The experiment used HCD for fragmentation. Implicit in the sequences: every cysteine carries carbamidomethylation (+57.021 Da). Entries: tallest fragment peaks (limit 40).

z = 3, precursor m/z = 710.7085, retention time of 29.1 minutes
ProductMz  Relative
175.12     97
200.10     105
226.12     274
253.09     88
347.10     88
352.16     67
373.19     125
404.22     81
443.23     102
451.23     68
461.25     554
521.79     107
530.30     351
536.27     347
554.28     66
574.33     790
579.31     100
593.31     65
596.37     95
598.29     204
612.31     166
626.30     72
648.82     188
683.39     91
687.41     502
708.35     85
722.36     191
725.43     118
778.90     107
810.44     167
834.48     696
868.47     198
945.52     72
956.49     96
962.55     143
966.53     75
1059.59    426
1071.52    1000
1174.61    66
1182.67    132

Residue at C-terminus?
Arginine [R].

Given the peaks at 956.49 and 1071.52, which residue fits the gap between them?
The residue mass of aspartate (D) is 115.03, which matches the gap of 115.03.

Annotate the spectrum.
y1 +R: 175.12
y4 +GAT: 404.22
y5 +G: 461.25
y6 +I: 574.33
y7 +I: 687.41
y8 +F: 834.48
y9 +Q: 962.55
y10 +P: 1059.59
y10²⁺: 530.30
b6: 725.43
b7²⁺ +C: 443.23
b8 +A: 956.49
b9 +D: 1071.52
b9²⁺: 536.27
b11²⁺ +PQ: 648.82
b12²⁺ +F: 722.36
b13²⁺ +I: 778.90
y9-NH3: 945.52
y10-NH3²⁺: 521.79
int(PQ): 226.12
int(CAD): 347.10
int(PQF): 373.19

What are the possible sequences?
* KRPTEICADPQFIIGGATR [firm, 99%]

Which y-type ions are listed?
y1, y4, y5, y6, y7, y8, y9 and y10.